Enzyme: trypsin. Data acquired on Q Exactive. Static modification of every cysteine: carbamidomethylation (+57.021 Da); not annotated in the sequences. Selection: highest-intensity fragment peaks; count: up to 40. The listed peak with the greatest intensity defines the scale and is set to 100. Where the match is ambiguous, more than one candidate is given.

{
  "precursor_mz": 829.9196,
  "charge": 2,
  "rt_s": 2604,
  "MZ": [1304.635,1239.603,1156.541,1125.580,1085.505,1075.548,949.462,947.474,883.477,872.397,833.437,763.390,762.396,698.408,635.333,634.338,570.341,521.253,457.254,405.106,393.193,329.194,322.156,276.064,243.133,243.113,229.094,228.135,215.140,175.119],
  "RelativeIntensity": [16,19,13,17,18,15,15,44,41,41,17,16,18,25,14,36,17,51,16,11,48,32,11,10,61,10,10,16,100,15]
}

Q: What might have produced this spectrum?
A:
1. EIINNQNAQIQAM(+15.99)R - high, 99%

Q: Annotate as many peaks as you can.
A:
  175.119 y1
  322.156 y2
  393.193 y3
  521.253 y4
  634.338 y5
  762.396 y6
  833.437 y7
  947.474 y8
  243.133 b2
  329.194 y3-CH4SO
  457.254 y4-CH4SO
  570.341 y5-CH4SO
  883.477 y8-CH4SO
  1125.580 y10-CH4SO
  215.140 a2
  228.135 internal IN
  229.094 internal NN
Probably mixed in: DCEVAVNPECAGNPK, 2+, precursor 830.36. Ions: b2 276.064, b3 405.106, y8 872.397, y10 1085.505, y11 1156.541